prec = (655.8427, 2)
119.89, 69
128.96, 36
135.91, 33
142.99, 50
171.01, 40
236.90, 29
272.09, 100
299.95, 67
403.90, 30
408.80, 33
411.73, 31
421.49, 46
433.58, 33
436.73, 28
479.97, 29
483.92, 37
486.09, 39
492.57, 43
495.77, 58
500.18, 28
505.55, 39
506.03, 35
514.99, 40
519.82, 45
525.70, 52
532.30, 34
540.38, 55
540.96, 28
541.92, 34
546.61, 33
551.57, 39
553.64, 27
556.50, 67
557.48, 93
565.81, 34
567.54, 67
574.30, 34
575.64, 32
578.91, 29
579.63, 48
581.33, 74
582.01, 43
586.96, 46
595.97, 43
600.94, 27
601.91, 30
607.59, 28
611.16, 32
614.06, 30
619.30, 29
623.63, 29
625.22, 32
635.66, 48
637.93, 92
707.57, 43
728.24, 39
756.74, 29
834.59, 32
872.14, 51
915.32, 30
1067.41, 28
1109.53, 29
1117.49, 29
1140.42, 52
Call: AVELVAM(ox)PPDPR (confident)
Modifications: oxidation on M7
Elemental formula: C57H95N15O18S
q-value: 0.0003
Protein: Ornithine cyclodeaminase (H16_A0689, Q0KDT4)
Species: Cupriavidus necator
Residues whose order the peaks leave open: A1-V2, L4-A6, P8-R12
Peak identities:
119.89, 69 = n/a
128.96, 36 = n/a
135.91, 33 = n/a
142.99, 50 = a2
171.01, 40 = b2
236.90, 29 = n/a
272.09, 100 = y2 or a3
299.95, 67 = b3
403.90, 30 = n/a
408.80, 33 = n/a
411.73, 31 = n/a
421.49, 46 = n/a
433.58, 33 = n/a
436.73, 28 = n/a
479.97, 29 = n/a
483.92, 37 = n/a
486.09, 39 = n/a
492.57, 43 = n/a
495.77, 58 = n/a
500.18, 28 = n/a
505.55, 39 = n/a
506.03, 35 = n/a
514.99, 40 = n/a
519.82, 45 = n/a
525.70, 52 = n/a
532.30, 34 = n/a
540.38, 55 = n/a
540.96, 28 = n/a
541.92, 34 = n/a
546.61, 33 = n/a
551.57, 39 = n/a
553.64, 27 = n/a
556.50, 67 = n/a
557.48, 93 = n/a
565.81, 34 = n/a
567.54, 67 = n/a
574.30, 34 = n/a
575.64, 32 = n/a
578.91, 29 = n/a
579.63, 48 = n/a
581.33, 74 = y5
582.01, 43 = n/a
586.96, 46 = n/a
595.97, 43 = n/a
600.94, 27 = n/a
601.91, 30 = n/a
607.59, 28 = n/a
611.16, 32 = n/a
614.06, 30 = n/a
619.30, 29 = n/a
623.63, 29 = n/a
625.22, 32 = n/a
635.66, 48 = n/a
637.93, 92 = n/a
707.57, 43 = n/a
728.24, 39 = y6
756.74, 29 = n/a
834.59, 32 = n/a
872.14, 51 = n/a
915.32, 30 = n/a
1067.41, 28 = n/a
1109.53, 29 = n/a
1117.49, 29 = n/a
1140.42, 52 = y10

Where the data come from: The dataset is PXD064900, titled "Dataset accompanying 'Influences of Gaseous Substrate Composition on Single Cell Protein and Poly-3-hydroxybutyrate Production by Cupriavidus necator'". Species of origin: Cupriavidus necator H16. Experimental condition: strain: H16 (ATCC 17699); material: cell pellet; medium: defined minimal medium DSM 55 modified. The sample was digested using trypsin. Instrument for these spectra: Orbitrap Fusion Lumos. Expect fragment mass errors of up to 0.5 m/z.